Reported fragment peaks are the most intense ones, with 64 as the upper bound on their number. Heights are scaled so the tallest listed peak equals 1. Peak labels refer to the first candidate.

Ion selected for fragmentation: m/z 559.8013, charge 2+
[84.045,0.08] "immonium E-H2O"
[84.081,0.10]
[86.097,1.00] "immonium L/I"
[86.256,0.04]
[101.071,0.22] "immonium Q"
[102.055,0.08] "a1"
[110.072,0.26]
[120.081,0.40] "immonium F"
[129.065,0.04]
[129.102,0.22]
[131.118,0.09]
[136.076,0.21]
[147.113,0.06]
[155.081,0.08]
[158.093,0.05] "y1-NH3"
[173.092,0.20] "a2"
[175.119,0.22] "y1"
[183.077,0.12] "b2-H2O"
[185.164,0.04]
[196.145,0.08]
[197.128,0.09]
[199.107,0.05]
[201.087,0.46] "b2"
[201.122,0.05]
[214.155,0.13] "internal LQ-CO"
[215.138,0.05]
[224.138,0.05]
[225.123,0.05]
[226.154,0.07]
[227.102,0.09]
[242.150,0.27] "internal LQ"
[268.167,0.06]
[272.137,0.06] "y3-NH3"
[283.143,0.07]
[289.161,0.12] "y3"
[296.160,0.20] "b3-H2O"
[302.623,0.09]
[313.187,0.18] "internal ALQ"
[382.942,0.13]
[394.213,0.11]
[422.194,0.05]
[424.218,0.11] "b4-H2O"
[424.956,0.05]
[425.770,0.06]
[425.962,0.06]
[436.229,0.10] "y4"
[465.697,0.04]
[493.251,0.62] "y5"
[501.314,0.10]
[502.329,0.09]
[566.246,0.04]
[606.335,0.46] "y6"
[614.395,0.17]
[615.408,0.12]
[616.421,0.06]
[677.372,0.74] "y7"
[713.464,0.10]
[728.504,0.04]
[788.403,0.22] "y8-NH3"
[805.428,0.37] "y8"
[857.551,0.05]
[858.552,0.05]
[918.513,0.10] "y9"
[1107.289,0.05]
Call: EALQALGFGGR
Confidence: 0.99
Modifications: none
Formula: C49H79N15O15
Precursor mass error: +0.0 ppm
Explained intensity: 66%
Bond coverage: 8 of 10
Neutral mass: 1117.588 Da

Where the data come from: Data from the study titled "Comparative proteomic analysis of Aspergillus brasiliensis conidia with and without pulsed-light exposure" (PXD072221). In terms of species, the sample is from Aspergillus brasiliensis CBS 101740. Sample conditions: strain: CBS 101740; material: conidia; treatment: untreated control; dose: 0 J/cm2. Protein cleavage by trypsin. Source instrument: Q Exactive HF.